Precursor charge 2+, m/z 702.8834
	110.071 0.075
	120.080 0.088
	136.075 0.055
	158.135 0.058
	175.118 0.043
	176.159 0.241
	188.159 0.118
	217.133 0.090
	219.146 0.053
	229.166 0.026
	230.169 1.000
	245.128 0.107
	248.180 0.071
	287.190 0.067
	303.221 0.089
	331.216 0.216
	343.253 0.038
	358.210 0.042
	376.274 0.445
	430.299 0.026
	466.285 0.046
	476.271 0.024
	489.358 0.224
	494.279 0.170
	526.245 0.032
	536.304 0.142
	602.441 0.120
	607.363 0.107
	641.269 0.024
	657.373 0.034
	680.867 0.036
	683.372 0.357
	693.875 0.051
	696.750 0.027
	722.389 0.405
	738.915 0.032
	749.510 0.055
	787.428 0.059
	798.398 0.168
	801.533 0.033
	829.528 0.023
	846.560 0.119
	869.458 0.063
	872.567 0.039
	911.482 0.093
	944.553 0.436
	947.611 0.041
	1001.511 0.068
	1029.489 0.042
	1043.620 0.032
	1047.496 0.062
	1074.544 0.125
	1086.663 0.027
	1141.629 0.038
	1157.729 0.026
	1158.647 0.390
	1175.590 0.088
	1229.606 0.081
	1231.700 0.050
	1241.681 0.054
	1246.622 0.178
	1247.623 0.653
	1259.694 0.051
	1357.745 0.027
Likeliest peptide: (+229.16)-TYLDFC(+57.02)K(+229.16)
ID confidence: confident, 99%
Modified residues: a TMT 6/10/11-plex tag on the N-terminus, carbamidomethylation on C6 and a TMT 6/10/11-plex tag on K7 | Intensity explained: 47% | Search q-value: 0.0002 | Source protein: Multifunctional fusion protein (NEMVEDRAFT_v1g186547, A7S7A5)
Marked peaks: cleaved tag (230.169); y(1) (376.274); b(4) (722.389); y(3) (683.372); b(1) (331.216); b(2) (494.279); y(4) (798.398); y(2) (536.304); y(6) (1074.544); b(3) (607.363); y(5) (911.482); a(1) (303.221); F immonium (120.080); b(5) (869.458); Y immonium (136.075); parent-H2O 2+ (693.875); a(2) (466.285); b(6) (1029.489); b(2)-H2O (476.271)

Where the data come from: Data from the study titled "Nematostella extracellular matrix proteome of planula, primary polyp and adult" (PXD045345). organism=Nematostella vectensis. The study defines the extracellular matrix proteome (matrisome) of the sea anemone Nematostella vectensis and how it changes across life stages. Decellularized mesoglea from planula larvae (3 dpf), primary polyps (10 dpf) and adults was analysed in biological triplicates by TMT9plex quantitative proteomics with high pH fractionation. Sample details: material: decellularized mesoglea (extracellular matrix). Protease: trypsin. Instrument of acquisition: Q Exactive.